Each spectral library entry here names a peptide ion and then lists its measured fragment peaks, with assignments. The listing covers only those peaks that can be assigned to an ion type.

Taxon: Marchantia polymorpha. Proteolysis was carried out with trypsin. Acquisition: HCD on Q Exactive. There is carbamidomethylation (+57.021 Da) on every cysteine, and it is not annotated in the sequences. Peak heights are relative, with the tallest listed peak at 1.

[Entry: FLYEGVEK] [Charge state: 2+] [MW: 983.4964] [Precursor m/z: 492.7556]
Mass,Int.,assignment
120.0812,1.00,immonium F
129.1026,0.10,y1-H2O
130.0867,0.04,y1-NH3
136.0760,0.14,immonium Y
147.1131,0.05,y1
201.1237,0.06,internal VE-CO
229.1173,0.04,internal VE
233.1652,0.58,a2
258.1447,0.11,y2-H2O
261.1600,0.12,b2
265.1191,0.04,internal YE-CO
276.1557,0.10,y2
286.1407,0.03,internal EGV
293.1130,0.06,internal YE
350.1348,0.08,internal YEG
432.2463,0.14,y4
561.2887,0.10,y5
724.3525,0.50,y6
837.4343,0.10,y7
$$$$
Posterior probability: 0.99

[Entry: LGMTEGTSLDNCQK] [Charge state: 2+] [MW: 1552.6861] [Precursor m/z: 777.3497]
Mass,Int.,assignment
104.0534,1.00,immonium M
129.1027,0.27,y1-H2O
130.0871,0.11,y1-NH3
143.1185,0.16,a2
147.1136,0.14,y1
171.1127,0.34,b2
215.0859,0.12,internal MT-H2O
231.0989,0.21,internal TE
233.0966,0.21,internal MT
272.1074,0.12,internal GMT-H2O
288.1201,0.09,internal TEG
290.1187,0.17,internal GMT
302.1553,0.19,b3
385.1923,0.16,b4-H2O
403.2027,0.14,b4
419.1600,0.09,internal GMTE
435.1999,0.15,y3
514.2354,0.11,b5-H2O
549.2495,0.39,y4
664.2710,0.41,y5
864.3893,0.57,y7
965.4393,0.24,y8
1004.4367,0.15,y9-H2O
1022.4592,0.91,y9
1133.4785,0.15,y10-H2O
1151.4917,0.33,y10
1252.5453,0.27,y11
$$$$
Posterior probability: 0.99